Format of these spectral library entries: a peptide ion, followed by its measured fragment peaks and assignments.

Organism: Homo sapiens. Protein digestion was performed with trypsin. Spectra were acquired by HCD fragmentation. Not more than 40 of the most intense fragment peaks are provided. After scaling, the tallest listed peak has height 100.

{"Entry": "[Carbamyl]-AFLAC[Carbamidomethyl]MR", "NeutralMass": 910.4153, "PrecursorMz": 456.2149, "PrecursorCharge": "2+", "data": [[68.2974,1.8],[68.3008,26.6],[70.0661,9.9],[72.0817,7.7],[84.0814,1.9],[86.0971,24.9,"imm L/I"],[87.0558,6.9,"a1"],[115.0509,13.4,"b1"],[115.0871,2.5],[120.0811,100.0,"imm F"],[129.1027,2.0],[133.0432,1.3,"imm C(cam)"],[136.0758,1.6],[143.0814,15.7],[157.1335,1.3],[158.0929,2.6,"y1-NH3"],[175.1190,11.0,"y1"],[191.1175,13.7],[214.1551,1.4],[215.1389,50.5],[216.0810,1.6],[219.1127,5.0],[232.0752,5.8,"int. AC[Carbamidomethyl]"],[233.1651,7.6],[242.1502,5.3],[262.1183,17.8,"b2"],[289.1334,6.5,"y2-NH3"],[306.1594,1.8,"y2"],[308.7390,1.5],[325.2120,19.0],[360.8531,1.3],[412.1726,1.6],[449.1653,1.4,"y3-NH3"],[466.1879,9.2,"y3"],[537.2281,36.8,"y4"],[539.2241,4.6],[650.3121,20.3,"y5"],[652.3051,1.9],[797.3737,5.5,"y6"],[799.3636,1.5]]}
Match probability: 0.99

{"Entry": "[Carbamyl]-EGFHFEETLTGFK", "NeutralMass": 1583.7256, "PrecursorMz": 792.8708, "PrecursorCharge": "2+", "data": [[120.0807,76.1,"imm F"],[129.1022,38.4,"y1-H2O"],[130.0862,35.7,"y1-NH3"],[147.1129,69.8,"y1"],[173.0558,20.9,"b1"],[177.1024,16.3],[230.0771,31.6,"b2"],[257.1397,24.8,"int. FH-CO"],[285.1346,32.4,"int. FH"],[294.1812,43.7,"y2"],[342.1557,16.3,"int. GFH"],[351.2026,67.3,"y3"],[425.1928,18.8],[443.2032,20.8],[452.2500,64.2,"y4"],[471.1986,26.8],[486.2092,16.0,"a4"],[497.1774,16.9],[514.2043,45.0,"b4"],[565.3345,17.1,"y5"],[604.8009,75.8,"y10++"],[618.2667,18.7],[661.2726,14.7,"b5"],[666.3826,21.0,"y6"],[706.8461,13.4,"y12++"],[747.3094,13.7],[762.3626,27.7],[771.3676,23.7],[775.3976,20.4],[790.3165,14.4,"b6"],[795.4246,21.5,"y7"],[876.3522,14.1],[919.3580,21.0,"b7"],[924.4670,54.0,"y8"],[959.3895,18.5],[977.3979,13.3],[1002.3953,17.7,"b8-H2O"],[1020.4057,24.8,"b8"],[1071.5358,100.0,"y9"],[1208.5955,25.2,"y10"]]}
Match probability: 0.99

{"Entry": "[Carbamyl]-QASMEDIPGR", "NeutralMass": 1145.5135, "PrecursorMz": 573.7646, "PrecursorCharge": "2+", "data": [[84.0449,49.4,"imm E-H2O"],[84.0815,26.8],[86.0971,82.9,"imm L/I"],[101.0714,34.6,"imm Q"],[104.0532,17.5,"imm M"],[105.0662,15.8],[110.0716,20.2],[112.0871,13.0,"imm R-NH3"],[120.0809,34.8],[129.0659,12.3],[129.1024,46.9],[130.0863,14.8],[136.0757,23.3],[143.0814,12.3],[143.1180,12.0],[144.0764,40.5,"a1"],[147.1126,17.8],[172.0715,100.0,"b1"],[175.1188,54.0,"y1"],[181.0606,13.3],[210.0252,11.4],[226.0821,12.4,"b2-NH3"],[243.1083,39.8,"b2"],[295.1045,30.6],[312.1288,15.0,"b3-H2O"],[312.1666,17.6,"y3-NH3"],[313.1140,17.5,"b3-NH3"],[329.1926,79.6,"y3"],[346.1365,17.4],[350.1452,12.9],[442.2765,88.2,"y4"],[456.2188,29.7],[474.2315,40.6],[530.2917,19.4],[556.2730,38.6],[557.3019,37.2,"y5"],[686.3433,39.1,"y6"],[817.3828,22.0,"y7"],[904.4092,19.9,"y8"],[975.4524,26.3,"y9"]]}
Match probability: 0.99

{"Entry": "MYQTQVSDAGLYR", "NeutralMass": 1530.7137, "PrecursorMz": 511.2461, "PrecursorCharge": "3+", "data": [[111.0446,7.7],[120.0811,6.8],[129.0548,10.7],[129.0660,7.3,"int. AG"],[136.0759,25.8,"imm Y"],[147.0655,6.0],[175.0716,6.3,"int. SD-CO"],[175.1194,20.1,"y1"],[203.0668,14.0,"int. SD"],[212.1035,13.4,"int. QT-H2O"],[222.0951,6.1],[230.1141,15.0,"int. QT"],[267.1166,33.4,"a2"],[292.1301,12.2,"int. YQ"],[295.1116,12.1,"b2"],[317.6376,8.6],[321.1565,14.0,"y2-NH3"],[323.1364,6.3],[338.1827,26.2,"y2"],[340.1620,8.5,"int. QTQ-H2O"],[341.1441,6.4],[358.1744,9.3,"int. QTQ"],[423.1703,27.1,"b3"],[451.2670,17.0,"y3"],[482.8192,10.4],[506.2080,18.9,"b4-H2O"],[508.2888,97.9,"y4"],[523.2341,5.8],[524.2195,20.6,"b4"],[541.2451,12.6],[579.3262,100.0,"y5"],[634.2667,15.2,"b5-H2O"],[635.2617,9.1],[652.2772,24.2,"b5"],[684.4061,6.5],[694.3531,73.9,"y6"],[751.3456,7.9,"b6"],[763.3741,13.4,"y7-H2O"],[781.3851,91.6,"y7"],[880.4545,18.4,"y8"]]}
Match probability: 0.99